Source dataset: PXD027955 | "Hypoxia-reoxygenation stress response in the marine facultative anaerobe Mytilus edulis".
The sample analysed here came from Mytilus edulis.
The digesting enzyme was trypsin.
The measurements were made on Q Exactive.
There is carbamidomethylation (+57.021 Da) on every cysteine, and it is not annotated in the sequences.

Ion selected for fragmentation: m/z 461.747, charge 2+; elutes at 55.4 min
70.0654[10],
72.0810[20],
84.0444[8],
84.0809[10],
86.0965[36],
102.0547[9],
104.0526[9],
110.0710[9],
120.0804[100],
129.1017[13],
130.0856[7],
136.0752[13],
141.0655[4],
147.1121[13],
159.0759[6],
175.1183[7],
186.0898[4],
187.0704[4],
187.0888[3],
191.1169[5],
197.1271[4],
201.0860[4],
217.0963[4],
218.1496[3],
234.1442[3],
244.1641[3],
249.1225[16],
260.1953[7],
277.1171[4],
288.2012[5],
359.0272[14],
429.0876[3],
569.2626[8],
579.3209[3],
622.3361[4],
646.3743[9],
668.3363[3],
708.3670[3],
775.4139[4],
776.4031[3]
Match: FEEASVLK 85%; FEGESILK 10%
The evidence is split between these peptides.
Molecular formula: C42H67N9O14
Monoisotopic mass: 921.4807 Da
Explained intensity: 68%
Backbone bonds with an ion: 4 of 7
Source protein: RALBP1 (MEDL_24295, A0A8S3RU12)
Residues: 932-939
Order taken from the database: E3-V6
Peak labels for the leading candidate: immonium V at 72.0810 | immonium E-H2O at 84.0444 | immonium K-NH3 at 84.0809 | immonium L/I at 86.0965 | immonium E at 102.0547 | immonium F at 120.0804 | y1-H2O at 129.1017 | y1-NH3 at 130.0856 | internal AS-H2O at 141.0655 | y1 at 147.1121 | internal AS at 159.0759 | internal EA at 201.0860 | a2 at 249.1225 | y2 at 260.1953 | b2 at 277.1171 | y6 at 646.3743 | y7 at 775.4139